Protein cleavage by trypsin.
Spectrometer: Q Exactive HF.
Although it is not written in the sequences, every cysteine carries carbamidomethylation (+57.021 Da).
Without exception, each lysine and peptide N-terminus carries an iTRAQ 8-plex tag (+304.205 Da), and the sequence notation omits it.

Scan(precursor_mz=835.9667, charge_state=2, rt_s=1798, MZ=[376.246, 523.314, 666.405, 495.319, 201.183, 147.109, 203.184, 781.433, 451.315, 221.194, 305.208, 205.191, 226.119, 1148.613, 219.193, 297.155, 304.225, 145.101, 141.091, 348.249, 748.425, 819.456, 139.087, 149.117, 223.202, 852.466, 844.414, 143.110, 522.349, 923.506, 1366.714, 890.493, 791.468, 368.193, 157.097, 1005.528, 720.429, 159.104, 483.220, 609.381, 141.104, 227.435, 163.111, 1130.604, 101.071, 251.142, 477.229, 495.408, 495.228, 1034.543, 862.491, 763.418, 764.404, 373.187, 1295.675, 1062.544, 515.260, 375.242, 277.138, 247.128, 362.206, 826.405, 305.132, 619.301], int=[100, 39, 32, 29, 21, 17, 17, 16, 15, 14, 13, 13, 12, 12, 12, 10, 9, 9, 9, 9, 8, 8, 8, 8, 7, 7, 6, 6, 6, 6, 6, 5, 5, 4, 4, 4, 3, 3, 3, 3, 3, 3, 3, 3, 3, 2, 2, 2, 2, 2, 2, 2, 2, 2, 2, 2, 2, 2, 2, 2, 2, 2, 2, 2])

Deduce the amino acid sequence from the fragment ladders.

With m/z 835.9667 and charge 2+, the precursor has a neutral mass of 1669.919 Da.

y series, read from the C-terminus, beginning at water plus a proton (19.018):
y1 451.315: +432.297 = K(+304.21)
y2 522.349: +71.034 = A
y3 609.381: +87.032 = S
y4 666.405: +57.024 = G
y5 781.433: +115.028 = a mass that would fit D
y6 852.466: +71.033 = A
y7 923.506: +71.040 = A
y9 1148.613: +225.107 = a gap that fits P + Q (order open)
y10 1295.675: +147.062 = F
MH+ minus the last y ion: 375.25 = A with the terminal +304.21

b series read N-terminus first; origin at a proton (1.007):
b1 376.246: +375.239 = A with the terminal +304.21
b2 523.314: +147.068 = F
b4 748.425: +225.111 = a gap that fits P + Q (order open)
b5 819.456: +71.031 = A
b6 890.493: +71.037 = A
b7 1005.528: +115.035 = a mass that would fit D
b8 1062.544: +57.016 = G
From the final b ion to the full peptide (MH+, water subtracted): 590.37 = an unresolved gap

Reading, N- to C-terminus: AF<225.111>AA<115.035>GSAK (unresolved stretches are given as masses).

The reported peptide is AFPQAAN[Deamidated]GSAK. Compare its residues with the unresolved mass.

PQ accounts for the 225.111 gap (calc. 225.111).
N[Deamidated] accounts for the 115.035 gap (calc. 115.027).
Peptide mass: 1669.925 Da (calculated).

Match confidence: 0.99
Identified fragments:
b1 376.246
b2 523.314
y4 666.405
a2 495.319
y5 781.433
y1 451.315
cleaved tag 305.208
internal PQ 226.119
y9 1148.613
internal PQA 297.155
a1 348.249
b4 748.425
b5 819.456
y6 852.466
y2 522.349
y7 923.506
b6 890.493
a5 791.468
internal PQAA 368.193
b7 1005.528
a4 720.429
internal PQAAN[Deamidated] 483.220
y3 609.381
y9-H2O 1130.604
imm. Q 101.071
y8-NH3 1034.543
y5-H2O 763.418
y5-NH3 764.404
internal FPQ 373.187
y10 1295.675
b8 1062.544